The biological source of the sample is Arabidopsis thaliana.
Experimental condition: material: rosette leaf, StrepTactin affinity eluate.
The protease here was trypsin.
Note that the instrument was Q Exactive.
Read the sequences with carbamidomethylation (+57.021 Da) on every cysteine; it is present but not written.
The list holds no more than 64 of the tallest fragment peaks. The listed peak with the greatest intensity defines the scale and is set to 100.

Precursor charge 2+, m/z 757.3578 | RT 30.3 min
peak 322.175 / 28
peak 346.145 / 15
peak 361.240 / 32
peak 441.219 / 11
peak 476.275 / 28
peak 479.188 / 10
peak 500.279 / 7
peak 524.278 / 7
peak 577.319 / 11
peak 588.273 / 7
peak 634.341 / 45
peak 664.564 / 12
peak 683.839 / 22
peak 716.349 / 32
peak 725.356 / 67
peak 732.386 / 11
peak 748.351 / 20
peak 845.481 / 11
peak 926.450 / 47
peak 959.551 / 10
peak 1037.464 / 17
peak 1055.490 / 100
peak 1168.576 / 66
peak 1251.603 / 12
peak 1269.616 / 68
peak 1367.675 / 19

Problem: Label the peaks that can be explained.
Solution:
m/z 346.15: b3+
m/z 361.24: y3+
m/z 441.22: b4-H2O+
m/z 476.28: y4+
m/z 577.32: y5+
m/z 588.27: b5+
m/z 634.34: y6+
m/z 683.84: y12++
m/z 725.36: p-CH4SO++
m/z 748.35: p-H2O++
m/z 926.45: y8+
m/z 1037.46: y9-H2O+
m/z 1055.49: y9+
m/z 1168.58: y10+
m/z 1251.60: y11-H2O+
m/z 1269.62: y11+

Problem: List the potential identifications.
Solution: M(+15.99)PTLEEYGTN(+0.98)LTK
P(correct): 98%
Alternatives: none close

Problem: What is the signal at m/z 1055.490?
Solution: m/z 1055.490 = y9+; the last 9 residues (EEYGTNLTK), charge 1+.

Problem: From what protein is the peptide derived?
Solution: Chaperone protein ClpC1, chloroplastic (CLPC1, Q9FI56), residues 254 to 266; number of other genes with the same peptide: 4.

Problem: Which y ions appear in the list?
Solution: y3, y4, y5, y6, y8, y9, y10, y11 and y12.